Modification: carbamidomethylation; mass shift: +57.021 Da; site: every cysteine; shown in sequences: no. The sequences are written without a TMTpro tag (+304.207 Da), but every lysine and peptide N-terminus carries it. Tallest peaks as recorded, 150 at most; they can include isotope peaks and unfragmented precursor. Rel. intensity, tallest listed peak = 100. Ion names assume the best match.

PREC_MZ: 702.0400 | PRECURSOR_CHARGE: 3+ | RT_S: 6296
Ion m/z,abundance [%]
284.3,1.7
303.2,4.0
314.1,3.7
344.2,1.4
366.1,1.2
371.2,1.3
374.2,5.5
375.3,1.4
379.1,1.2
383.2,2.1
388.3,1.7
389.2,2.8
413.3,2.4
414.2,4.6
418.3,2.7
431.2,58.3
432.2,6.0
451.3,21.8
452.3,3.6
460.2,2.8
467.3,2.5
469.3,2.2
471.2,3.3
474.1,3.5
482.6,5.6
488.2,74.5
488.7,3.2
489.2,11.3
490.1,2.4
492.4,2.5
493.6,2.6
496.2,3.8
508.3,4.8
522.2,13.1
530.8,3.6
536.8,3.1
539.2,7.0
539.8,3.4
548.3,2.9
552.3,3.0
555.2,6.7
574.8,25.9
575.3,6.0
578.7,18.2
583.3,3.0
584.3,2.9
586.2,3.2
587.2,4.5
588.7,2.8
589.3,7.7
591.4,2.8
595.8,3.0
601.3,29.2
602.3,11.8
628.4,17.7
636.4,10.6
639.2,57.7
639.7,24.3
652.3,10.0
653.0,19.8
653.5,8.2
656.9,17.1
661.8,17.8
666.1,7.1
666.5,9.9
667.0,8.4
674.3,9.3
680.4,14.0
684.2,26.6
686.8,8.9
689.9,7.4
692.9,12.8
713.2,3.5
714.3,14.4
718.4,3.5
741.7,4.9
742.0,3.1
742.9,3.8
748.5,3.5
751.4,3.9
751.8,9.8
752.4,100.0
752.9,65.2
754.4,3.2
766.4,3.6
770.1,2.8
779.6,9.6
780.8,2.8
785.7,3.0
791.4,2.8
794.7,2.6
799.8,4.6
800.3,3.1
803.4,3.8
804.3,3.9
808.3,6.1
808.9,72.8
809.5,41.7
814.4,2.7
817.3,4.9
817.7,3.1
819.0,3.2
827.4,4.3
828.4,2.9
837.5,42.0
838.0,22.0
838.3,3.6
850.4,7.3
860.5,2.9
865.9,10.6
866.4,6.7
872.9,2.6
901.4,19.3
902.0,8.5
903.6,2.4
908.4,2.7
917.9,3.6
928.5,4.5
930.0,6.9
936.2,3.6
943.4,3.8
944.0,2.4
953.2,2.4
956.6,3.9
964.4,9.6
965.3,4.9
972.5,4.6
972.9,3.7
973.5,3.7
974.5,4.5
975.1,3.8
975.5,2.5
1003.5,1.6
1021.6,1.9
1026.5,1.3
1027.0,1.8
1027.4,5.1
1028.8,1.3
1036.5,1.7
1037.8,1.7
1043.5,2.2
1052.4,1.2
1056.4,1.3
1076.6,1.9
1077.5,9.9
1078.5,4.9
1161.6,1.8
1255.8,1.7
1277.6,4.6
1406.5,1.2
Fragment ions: 303.2 is y2; 374.2 is y3; 375.3 is y3 isotope; 431.2 is y4; 432.2 is y4 isotope; 488.2 is y5; 574.8 is b7++; 601.3 is y6; 602.3 is y6 isotope; 636.4 is b3-H2O; 639.2 is b8++; 686.8 is b9-H2O++; 714.3 is y7; 752.4 is b10++; 808.9 is b11++; 817.3 is b4; 827.4 is y8; 828.4 is y8 isotope; 837.5 is b12++; 865.9 is b13++; 901.4 is b14++; 964.4 is b5; 965.3 is b5 isotope; 1077.5 is b6; 1078.5 is b6 isotope; 1277.6 is b8
Sequence: DFSYM(ox)IAELLIGGAQR, 0.99
Molecular formula: C88[13C]7H151N21[15N]2O28S
Calculated mass: 2103.0995 Da
Error: -0.6 ppm
Intensity explained: 44%
Cleavages seen: 11 of 15
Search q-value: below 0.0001
Source protein: Transcriptional regulator PqrA, TetR family (KY5_1355c, A0A291Q4C9)
Position in protein: 164-179
Observed mass: 2103.098 Da
Order not fixed by the main ion series: D1-Y4, Q15-R16

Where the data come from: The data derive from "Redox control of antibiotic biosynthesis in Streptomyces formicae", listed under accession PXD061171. The sample comes from Streptomyces formicae. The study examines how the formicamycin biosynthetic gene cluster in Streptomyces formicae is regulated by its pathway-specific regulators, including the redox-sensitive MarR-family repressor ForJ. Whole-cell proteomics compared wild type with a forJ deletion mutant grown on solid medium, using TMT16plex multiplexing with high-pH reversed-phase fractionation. Digestion was done with trypsin. Which instrument and fragmentation? Orbitrap Eclipse and CID. Low-resolution MS/MS; allow 0.5 m/z on fragment masses.